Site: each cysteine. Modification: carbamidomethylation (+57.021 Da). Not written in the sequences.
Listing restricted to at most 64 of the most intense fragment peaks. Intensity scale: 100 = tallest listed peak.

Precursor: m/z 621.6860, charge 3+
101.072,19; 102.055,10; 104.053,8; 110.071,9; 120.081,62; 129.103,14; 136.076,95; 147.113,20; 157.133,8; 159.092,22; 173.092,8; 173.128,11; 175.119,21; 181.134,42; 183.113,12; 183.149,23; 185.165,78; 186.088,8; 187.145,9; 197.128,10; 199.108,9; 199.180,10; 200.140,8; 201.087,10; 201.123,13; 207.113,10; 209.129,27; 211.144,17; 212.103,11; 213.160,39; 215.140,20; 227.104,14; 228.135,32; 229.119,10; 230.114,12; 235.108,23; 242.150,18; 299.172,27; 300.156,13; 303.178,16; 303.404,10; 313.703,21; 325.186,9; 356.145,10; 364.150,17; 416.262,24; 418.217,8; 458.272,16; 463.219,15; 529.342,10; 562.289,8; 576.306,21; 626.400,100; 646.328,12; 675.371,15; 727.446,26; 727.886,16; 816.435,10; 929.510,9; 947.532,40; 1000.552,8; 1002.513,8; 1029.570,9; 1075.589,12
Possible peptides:
1. IVYAEVLQGYTPIIGAR, 99%
Chemical formula: C87H139N21O24
Precursor error: +3.2 ppm
Bonds covered: 11 of 16
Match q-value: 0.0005
Termini: one end was not made by the enzyme
Order taken from the database: I1-V2, Y3-E5, G9-Y10, G15-A16
Matched peaks:
ion	m/z
imm Q	101.072
imm E	102.055
imm Y	136.076
AE-CO internal	173.092
y1	175.119
PI-CO internal	183.149
a2	185.165
QG internal	186.088
TP internal	199.108
AE internal	201.087
EV-CO internal	201.123
YA-CO internal	207.113
PI internal	211.144
b2	213.160
EV internal	229.119
YA internal	235.108
LQ internal	242.150
LQG internal	299.172
AEV internal	300.156
y3	303.178
y6++	313.703
YAE internal	364.150
y4	416.262
VYAE internal	463.219
y5	529.342
b5	576.306
y6	626.400
b6	675.371
y7	727.446
y9	947.532
y10	1075.589

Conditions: The study covers Homo sapiens and Mus musculus. Enzymatic digestion was performed using trypsin. Tandem mass spectra were obtained by HCD.